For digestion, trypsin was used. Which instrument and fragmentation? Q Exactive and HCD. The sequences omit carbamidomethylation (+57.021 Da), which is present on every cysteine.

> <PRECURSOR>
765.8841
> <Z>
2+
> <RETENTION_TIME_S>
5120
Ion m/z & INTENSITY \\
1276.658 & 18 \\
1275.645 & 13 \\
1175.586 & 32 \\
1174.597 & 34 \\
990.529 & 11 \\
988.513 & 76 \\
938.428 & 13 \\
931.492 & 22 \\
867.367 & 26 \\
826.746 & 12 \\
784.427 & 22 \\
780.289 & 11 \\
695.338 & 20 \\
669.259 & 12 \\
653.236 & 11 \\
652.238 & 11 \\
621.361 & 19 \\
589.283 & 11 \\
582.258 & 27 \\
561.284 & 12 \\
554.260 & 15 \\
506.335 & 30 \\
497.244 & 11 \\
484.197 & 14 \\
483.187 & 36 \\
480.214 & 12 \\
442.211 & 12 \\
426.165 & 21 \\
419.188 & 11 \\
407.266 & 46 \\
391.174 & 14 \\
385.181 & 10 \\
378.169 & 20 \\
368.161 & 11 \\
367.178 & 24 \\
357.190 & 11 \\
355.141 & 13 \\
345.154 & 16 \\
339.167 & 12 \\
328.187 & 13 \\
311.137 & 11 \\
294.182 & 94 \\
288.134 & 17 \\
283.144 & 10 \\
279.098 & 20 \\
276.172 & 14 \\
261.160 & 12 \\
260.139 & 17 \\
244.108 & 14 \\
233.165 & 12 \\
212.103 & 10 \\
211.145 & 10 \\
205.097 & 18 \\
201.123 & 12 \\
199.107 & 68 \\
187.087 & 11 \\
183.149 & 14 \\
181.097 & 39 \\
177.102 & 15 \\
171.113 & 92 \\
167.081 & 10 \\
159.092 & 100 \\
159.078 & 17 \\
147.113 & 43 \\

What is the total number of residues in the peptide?
13 residues in total.

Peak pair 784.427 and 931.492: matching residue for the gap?
Gap: 147.065 | Match: phenylalanine (F) | Residue mass: 147.068

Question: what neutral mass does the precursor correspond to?
1529.754 Da, obtained as 2 × (m/z − 1.00728).

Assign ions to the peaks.
147.113 y_1 +K | 294.182 y_2 +F | 407.266 y_3 +L | 506.335 y_4 +V | 621.361 y_5 +D | 784.427 y_6 +Y | 931.492 y_7 +F | 988.513 y_8 +G | 1174.597 y_9 +W | 1275.645 y_10 +T | 159.078 b_2 +SA | 276.172 y_2-H2O | 339.167 b_4-H2O | 328.187 int(DVL) | 345.154 int(TWG) | 368.161 int(GFY) | 378.169 int(YDV) | 426.165 int(FYD) | 442.211 int(PTWG) | 483.187 int(GFYD) | 159.092 imm W | 1276.658 y_10 M+1

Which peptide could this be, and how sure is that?
SAPTWGFYDVLFK (99%)

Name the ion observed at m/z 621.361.
That peak, m/z 621.361, is y_5: the last 5 residues (DVLFK), charge 1+.